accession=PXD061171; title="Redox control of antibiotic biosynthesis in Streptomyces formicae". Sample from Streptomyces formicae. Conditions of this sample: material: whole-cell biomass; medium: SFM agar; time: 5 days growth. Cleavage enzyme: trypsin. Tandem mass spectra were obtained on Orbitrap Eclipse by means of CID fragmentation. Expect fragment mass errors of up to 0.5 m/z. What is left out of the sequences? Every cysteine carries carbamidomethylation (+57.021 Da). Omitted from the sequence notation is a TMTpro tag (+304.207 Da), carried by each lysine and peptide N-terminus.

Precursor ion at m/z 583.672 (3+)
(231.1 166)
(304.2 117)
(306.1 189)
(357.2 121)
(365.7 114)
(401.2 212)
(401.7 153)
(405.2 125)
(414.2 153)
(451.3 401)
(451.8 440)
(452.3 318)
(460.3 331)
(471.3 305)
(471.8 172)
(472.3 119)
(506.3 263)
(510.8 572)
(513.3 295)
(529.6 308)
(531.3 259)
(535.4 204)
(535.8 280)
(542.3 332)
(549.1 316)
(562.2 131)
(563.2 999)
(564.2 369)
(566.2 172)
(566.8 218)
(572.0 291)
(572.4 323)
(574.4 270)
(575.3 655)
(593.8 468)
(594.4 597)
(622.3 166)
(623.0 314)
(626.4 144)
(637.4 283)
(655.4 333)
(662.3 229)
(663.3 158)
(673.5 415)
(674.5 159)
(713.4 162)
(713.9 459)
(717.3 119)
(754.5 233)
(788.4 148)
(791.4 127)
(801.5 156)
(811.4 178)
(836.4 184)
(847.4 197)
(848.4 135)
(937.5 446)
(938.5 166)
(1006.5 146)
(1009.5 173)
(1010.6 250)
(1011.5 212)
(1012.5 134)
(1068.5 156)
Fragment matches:
* 306.1 = y2 +MR
* 405.2 = y3 +V
* 506.3 = y4 +T
* 563.2 = y5 +G
* 662.3 = y6 +V
* 847.4 = y8 +GQ
* 510.8 = y10^2 +AT
* 574.4 = b3 +VGI
* 801.5 = b6 +VGA
* 451.8 = b7^2 +T
* 593.8 = b10^2 +GQV
* 622.3 = b11^2 +G
* 471.3 = b8-H2O^2
* 535.4 = b9-H2O^2
* 673.5 = b4 or y14^2
* 564.2 = y5 iso1
* 848.4 = y8 iso1
Ranked matches:
1) VGIVGATGQVGTVMR [99%]
Calculated mass: 1747.9939 Da
Backbone bonds with an ion: 9 of 14
Protein's organism: Streptomyces formicae
Measured neutral mass: 1747.994 Da
Residues the ladder does not order: V1-I3, V4-G5, G8-Q9, M14-R15